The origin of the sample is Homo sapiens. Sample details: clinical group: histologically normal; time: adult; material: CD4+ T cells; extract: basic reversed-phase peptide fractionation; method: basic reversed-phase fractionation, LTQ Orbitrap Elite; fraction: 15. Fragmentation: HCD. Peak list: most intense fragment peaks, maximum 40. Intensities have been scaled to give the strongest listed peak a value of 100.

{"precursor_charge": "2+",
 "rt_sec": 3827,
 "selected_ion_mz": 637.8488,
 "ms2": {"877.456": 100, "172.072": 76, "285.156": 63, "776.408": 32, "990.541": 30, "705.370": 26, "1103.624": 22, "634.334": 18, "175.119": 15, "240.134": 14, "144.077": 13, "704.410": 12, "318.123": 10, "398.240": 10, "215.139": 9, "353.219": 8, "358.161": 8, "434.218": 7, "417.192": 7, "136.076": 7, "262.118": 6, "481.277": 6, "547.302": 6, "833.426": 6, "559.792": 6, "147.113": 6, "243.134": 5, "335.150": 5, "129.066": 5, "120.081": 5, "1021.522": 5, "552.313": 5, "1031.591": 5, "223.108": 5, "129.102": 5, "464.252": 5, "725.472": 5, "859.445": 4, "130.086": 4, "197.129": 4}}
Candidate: [+43.0058]-QLITAASLVC[+57.0215]R - 99%
PTMs: carbamylation on the N-terminus and carbamidomethylation on C10
Molecular formula: C53H95N17O17S
Monoisotopic mass: 1273.6813 Da
Error: +1.4 ppm
Matched intensity: 80%
Cleavages seen: 10 of 10
Protein: RuvB-like 2 (RUVBL2, Q9Y230)
Organism: Homo sapiens
Order not fixed by the main ion series: none
Fragment assignments:
877.456	y8
172.072	b1
285.156	b2
776.408	y7
990.541	y9
705.370	y6
1103.624	y10
634.334	y5
175.119	y1
144.077	a1
318.123	y2-NH3
398.240	b3
215.139	internal IT
434.218	y3
417.192	y3-NH3
481.277	b4-H2O
547.302	y4
335.150	y2
552.313	y10^2
859.445	y8-H2O
197.129	internal IT-H2O